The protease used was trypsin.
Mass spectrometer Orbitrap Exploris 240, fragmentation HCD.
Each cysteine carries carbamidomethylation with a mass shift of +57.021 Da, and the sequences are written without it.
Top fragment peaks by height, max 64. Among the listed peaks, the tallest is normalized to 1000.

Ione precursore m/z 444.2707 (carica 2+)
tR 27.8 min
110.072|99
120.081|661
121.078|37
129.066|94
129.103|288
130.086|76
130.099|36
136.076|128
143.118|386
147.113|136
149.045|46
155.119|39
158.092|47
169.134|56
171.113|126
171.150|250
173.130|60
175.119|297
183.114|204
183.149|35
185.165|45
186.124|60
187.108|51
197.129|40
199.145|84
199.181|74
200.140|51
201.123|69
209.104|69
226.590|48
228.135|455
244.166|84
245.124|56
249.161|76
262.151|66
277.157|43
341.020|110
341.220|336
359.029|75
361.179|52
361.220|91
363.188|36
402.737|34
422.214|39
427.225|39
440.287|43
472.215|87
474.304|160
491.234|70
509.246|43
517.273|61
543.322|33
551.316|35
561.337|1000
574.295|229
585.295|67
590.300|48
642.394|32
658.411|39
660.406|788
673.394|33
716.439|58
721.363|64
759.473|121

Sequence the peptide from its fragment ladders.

Neutral precursor mass: 886.527 Da, from m/z 444.2707 at charge 2+.

y ions read from the C-terminal end; the starting point is water plus a proton (19.018):
y1 175.119: +156.101 = R
y2 262.151: +87.032 = S
y3 361.220: +99.069 = V
y4 474.304: +113.084 = L/I
y5 561.337: +87.033 = S
y6 660.406: +99.069 = V
y7 759.473: +99.067 = V
Delta (MH+ - last y): 128.06 = perhaps Q, or A + G (order unknown)

Stepping through the b ions from the N-terminus, beginning from a proton (1.007):
b? 129.066: +128.059 = perhaps Q, or A + G (order unknown)
b? 228.135: +99.069 = V

That gives (128.059 Da)VVSLVSR; these steps do not settle the rest. L stands for leucine or isoleucine, which have the same mass.

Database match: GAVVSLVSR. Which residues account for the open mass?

The gap of 128.059 is GA, calculated 128.059.
Total: 886.524 Da calculated, 886.527 Da from the precursor.

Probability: 0.99
Annotation:
ion	m/z
b2	129.066
y1-NH3	158.092
y1	175.119
a3	200.140
b3	228.135
y2-NH3	245.124
y2	262.151
y3	361.220
y4	474.304
y5-H2O	543.322
y5	561.337
y6-H2O	642.394
y6	660.406
y7	759.473
Looks chimeric with: AHGGVSVFGGVGER, 3+, precursor 443.56. Ions: b2 209.104, b5 422.214, b6 509.246, y5 517.273, y6 574.295, y7 721.363